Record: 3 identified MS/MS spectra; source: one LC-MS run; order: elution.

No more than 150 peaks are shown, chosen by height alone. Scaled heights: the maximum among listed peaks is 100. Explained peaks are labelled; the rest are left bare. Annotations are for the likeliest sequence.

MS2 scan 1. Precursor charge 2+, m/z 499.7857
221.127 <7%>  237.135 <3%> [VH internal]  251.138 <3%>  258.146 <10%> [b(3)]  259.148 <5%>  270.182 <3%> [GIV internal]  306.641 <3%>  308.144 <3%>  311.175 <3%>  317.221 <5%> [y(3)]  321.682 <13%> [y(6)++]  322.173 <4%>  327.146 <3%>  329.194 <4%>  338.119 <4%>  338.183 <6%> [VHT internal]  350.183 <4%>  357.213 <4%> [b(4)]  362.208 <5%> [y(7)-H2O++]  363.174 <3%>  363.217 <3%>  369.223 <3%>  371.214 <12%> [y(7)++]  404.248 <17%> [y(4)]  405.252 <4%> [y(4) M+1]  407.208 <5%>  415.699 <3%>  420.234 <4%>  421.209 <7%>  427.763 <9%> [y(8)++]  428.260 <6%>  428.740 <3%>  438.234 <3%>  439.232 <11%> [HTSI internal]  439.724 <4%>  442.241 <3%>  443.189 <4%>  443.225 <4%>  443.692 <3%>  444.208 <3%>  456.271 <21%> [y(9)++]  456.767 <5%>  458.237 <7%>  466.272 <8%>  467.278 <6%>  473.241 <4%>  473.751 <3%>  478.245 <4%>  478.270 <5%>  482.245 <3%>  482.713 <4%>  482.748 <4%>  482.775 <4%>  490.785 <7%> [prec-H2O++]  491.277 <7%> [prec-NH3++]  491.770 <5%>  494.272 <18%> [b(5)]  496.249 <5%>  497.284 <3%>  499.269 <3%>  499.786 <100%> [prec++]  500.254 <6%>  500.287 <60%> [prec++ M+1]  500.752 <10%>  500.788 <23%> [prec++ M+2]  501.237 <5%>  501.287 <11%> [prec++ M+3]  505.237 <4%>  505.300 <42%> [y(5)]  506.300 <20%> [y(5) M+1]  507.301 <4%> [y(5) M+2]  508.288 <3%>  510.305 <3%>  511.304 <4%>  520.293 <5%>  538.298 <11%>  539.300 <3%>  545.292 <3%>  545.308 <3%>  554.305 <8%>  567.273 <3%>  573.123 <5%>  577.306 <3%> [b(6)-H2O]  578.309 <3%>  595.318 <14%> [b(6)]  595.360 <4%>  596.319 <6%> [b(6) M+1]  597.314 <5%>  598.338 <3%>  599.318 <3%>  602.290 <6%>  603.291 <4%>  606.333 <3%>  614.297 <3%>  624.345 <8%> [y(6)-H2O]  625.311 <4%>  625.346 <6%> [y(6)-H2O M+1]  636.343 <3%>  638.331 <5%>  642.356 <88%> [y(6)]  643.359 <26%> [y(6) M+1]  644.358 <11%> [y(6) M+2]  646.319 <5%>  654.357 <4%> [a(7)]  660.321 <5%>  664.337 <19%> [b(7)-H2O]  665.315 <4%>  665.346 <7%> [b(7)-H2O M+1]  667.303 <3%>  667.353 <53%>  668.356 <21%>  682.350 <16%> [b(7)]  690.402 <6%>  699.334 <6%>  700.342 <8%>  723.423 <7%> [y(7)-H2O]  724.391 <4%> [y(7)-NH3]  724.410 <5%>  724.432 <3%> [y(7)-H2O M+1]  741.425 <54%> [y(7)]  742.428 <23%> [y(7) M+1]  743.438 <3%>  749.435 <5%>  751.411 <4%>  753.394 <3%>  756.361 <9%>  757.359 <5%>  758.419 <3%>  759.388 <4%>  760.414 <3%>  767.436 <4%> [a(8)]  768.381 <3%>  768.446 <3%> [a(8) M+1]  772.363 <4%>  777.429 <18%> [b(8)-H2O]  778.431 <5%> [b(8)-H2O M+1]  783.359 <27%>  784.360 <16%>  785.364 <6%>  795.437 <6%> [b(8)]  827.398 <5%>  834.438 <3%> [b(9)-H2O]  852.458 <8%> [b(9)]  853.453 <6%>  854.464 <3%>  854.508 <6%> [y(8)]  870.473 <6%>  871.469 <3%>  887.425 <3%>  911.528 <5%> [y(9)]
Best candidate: SGIVHTSIGK [0.99]
Precursor error: +1.2 ppm

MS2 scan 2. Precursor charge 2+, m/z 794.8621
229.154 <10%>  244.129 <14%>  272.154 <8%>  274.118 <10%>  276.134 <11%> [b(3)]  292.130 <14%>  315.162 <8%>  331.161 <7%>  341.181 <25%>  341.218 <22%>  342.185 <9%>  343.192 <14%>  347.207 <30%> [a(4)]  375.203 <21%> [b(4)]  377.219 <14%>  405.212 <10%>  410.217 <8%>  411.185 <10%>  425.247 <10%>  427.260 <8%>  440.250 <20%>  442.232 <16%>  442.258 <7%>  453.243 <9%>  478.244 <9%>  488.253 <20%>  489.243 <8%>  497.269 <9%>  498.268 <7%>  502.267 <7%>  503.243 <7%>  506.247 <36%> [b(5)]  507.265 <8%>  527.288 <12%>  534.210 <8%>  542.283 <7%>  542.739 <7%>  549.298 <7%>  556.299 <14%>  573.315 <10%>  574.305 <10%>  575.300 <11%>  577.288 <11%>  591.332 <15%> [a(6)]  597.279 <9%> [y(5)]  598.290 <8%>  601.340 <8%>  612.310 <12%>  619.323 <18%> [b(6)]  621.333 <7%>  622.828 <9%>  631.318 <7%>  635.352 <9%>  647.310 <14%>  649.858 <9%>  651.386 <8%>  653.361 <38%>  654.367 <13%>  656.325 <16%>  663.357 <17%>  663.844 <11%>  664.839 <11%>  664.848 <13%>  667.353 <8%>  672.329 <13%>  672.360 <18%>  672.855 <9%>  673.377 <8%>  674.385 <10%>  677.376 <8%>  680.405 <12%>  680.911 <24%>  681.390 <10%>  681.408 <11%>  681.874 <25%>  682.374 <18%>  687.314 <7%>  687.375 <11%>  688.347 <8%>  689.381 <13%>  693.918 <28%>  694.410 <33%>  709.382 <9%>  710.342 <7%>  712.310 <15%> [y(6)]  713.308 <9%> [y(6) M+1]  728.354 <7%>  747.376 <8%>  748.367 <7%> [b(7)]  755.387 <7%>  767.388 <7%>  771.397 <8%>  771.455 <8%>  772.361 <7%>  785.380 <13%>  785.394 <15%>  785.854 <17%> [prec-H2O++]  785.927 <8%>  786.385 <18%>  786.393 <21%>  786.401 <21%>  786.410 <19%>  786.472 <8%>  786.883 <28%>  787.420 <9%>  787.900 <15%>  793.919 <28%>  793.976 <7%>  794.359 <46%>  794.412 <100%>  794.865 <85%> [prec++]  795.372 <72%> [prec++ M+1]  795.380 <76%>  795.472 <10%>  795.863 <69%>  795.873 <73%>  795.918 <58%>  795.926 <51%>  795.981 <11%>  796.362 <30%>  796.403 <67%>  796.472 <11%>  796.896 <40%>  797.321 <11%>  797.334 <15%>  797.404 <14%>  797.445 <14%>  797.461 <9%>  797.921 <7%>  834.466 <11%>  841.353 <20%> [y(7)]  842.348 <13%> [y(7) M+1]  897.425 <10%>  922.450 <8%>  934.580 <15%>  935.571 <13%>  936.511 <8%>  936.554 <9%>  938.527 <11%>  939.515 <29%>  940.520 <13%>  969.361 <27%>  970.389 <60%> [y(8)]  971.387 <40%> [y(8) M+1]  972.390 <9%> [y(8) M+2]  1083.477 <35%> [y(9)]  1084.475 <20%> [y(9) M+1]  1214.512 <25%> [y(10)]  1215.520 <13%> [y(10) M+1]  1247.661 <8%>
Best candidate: AFGVMIEEDGMAYR [0.99]
Precursor error: +2.2 ppm

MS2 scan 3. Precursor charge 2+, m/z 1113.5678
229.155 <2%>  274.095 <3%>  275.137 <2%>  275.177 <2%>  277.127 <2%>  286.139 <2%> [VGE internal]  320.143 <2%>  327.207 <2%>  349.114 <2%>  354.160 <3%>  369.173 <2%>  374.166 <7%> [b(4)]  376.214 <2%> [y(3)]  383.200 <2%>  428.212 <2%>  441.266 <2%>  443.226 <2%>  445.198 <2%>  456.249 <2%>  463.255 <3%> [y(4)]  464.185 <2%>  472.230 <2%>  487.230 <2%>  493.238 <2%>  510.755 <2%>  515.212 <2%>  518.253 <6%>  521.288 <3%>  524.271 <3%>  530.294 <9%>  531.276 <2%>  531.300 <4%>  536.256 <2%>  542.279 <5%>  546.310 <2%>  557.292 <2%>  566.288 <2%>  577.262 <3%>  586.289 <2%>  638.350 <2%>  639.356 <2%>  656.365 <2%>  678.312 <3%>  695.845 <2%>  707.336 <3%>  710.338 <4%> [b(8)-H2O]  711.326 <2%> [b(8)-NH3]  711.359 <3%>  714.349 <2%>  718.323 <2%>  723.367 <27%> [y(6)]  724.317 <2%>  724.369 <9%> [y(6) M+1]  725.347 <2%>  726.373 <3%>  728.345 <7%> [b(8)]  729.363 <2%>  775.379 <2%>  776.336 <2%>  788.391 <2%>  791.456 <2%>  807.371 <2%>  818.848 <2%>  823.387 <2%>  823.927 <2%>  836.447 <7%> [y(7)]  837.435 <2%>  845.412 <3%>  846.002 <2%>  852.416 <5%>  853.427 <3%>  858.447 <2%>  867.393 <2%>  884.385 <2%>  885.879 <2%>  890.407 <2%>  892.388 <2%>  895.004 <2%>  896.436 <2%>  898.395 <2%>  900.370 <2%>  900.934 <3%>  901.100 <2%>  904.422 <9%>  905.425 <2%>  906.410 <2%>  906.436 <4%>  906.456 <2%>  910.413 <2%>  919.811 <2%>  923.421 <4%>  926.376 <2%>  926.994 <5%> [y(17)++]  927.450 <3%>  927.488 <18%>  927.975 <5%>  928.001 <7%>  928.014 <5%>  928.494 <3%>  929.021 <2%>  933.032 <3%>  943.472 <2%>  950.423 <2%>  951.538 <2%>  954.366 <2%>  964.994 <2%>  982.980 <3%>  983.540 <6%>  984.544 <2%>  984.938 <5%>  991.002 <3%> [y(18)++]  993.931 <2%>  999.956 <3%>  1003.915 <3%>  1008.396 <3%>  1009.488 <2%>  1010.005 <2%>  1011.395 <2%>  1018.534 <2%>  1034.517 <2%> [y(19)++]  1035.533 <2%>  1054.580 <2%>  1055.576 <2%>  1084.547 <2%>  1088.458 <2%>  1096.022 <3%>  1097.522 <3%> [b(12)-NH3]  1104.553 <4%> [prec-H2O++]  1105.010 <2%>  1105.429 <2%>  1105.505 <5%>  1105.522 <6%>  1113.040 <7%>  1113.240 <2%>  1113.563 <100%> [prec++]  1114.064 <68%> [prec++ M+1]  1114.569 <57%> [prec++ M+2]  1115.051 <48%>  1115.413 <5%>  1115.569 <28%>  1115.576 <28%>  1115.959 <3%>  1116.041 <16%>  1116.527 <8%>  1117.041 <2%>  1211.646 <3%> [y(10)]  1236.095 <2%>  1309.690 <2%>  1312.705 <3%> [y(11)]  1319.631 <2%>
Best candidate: SASQPASVGETVYLLPYSTQK [0.99]
Precursor error: -0.2 ppm

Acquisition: The sample comes from Phocaeicola dorei CL02T00C15. Biofilms in SAB+ medium under anaerobic conditions; tryptic digestion; label-free nanoLC (C18 PepSep) coupled to timsTOF Pro in DDA-PASEF mode. The sample: strain: CL02T00C15; medium: SAB+ broth. The protein sample was treated with trypsin for digestion. Mass spectrometer: timsTOF Pro.